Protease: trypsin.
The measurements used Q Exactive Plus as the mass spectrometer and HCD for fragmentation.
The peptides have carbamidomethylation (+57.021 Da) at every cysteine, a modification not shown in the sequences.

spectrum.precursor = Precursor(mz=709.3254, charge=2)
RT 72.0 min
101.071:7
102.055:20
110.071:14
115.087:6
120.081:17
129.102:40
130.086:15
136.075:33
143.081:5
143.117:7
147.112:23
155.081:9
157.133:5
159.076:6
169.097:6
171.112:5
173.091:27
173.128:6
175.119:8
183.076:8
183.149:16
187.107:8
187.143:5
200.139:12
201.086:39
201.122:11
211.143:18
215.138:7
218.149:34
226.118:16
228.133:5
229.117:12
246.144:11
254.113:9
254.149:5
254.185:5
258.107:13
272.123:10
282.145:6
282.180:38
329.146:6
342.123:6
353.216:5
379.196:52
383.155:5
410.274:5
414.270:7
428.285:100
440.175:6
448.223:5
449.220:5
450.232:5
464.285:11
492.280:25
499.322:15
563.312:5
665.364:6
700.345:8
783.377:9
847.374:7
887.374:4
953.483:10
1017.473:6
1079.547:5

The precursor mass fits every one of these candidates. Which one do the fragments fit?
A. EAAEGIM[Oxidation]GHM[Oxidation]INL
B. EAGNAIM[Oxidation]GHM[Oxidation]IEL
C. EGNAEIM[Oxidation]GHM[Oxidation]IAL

The answer is A, EAAEGIM[Oxidation]GHM[Oxidation]INL. Matched b and y ions stand at 6 for A, 2 for B and 0 for C.

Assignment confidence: confident
Interpreted peaks:
b2	201.086
a2	173.091
a1	102.055
H immonium	110.071
internal AEG	258.107
y2-NH3	229.117
y2	246.144
y9-CH4SO	953.483
b3	272.123
y7-CH4SO	783.377
b3-H2O	254.113
y6	700.345
b2-H2O	183.076
y7	847.374
y9	1017.473
b5-H2O	440.175
internal M[Oxidation]GH	342.123
internal AAEG	329.146
y2-H2O	228.133
b4-H2O	383.155